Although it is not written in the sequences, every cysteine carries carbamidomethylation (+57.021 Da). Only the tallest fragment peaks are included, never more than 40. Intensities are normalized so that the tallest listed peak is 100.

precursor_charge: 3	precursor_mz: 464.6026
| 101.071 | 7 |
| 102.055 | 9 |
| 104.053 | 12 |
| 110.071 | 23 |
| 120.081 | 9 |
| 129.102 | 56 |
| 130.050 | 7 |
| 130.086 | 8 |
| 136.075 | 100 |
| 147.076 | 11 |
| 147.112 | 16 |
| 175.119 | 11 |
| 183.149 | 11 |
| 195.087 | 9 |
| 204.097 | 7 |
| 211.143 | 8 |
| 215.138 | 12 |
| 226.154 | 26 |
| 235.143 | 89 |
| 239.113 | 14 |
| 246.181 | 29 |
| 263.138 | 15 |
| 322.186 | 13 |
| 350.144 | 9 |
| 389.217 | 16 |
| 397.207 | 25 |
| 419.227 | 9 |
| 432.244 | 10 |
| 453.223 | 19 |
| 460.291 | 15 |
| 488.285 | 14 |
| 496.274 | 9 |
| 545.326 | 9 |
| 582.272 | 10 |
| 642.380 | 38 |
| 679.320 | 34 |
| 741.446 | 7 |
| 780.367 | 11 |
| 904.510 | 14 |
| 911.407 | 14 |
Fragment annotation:
147.112,y1
246.181,y2
432.244,y4
545.326,y5
642.380,y6
741.446,y7
904.510,y8
263.138,b2
488.285,b4
129.102,y1-H2O
130.086,y1-NH3
235.143,a2
460.291,a4
183.149,int PL-CO
211.143,int PL
226.154,int PK
389.217,int PKY
397.207,int PLAD
496.274,int PLADV
136.075,immonium Y
Possible identities:
#1 YVPKYVPLADVK (firm, 99%)
Formula: C68H106N14O17 | Theoretical neutral mass: 1390.7860 Da | Precursor mass error: -0.0 ppm | Explained intensity: 67% | Bond coverage: 8 of 11 | From protein: Lamina-associated polypeptide 2, isoforms beta/gamma (TMPO, P42167) | Residues: 390-401 | Species: Homo sapiens | Neutral mass: 1390.786 Da
Another precursor seems to contribute: LETHMTPEMFR/3 at m/z 464.55, with y1 175.119, y2 322.186, y3 453.223, y4 582.272, y5 679.320, y6 780.367, y7 911.407

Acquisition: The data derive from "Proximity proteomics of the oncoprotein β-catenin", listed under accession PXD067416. The sample comes from Homo sapiens. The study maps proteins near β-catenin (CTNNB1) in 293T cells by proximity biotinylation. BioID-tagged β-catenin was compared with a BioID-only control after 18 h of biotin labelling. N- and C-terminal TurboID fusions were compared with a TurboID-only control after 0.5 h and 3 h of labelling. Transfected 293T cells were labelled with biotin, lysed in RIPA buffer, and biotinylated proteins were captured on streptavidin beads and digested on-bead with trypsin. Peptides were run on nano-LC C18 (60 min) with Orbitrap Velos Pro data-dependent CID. Sample details: strain: HEK293T; material: cells, streptavidin pull-down of biotinylated proteins; treatment: biotin; dose: 500 µM biotin; time: 3 h biotin labelling; medium: DMEM with 10% fetal bovine serum. Proteins were cut into peptides with trypsin. Fragmentation was carried out by HCD, with LTQ Orbitrap Velos as the instrument.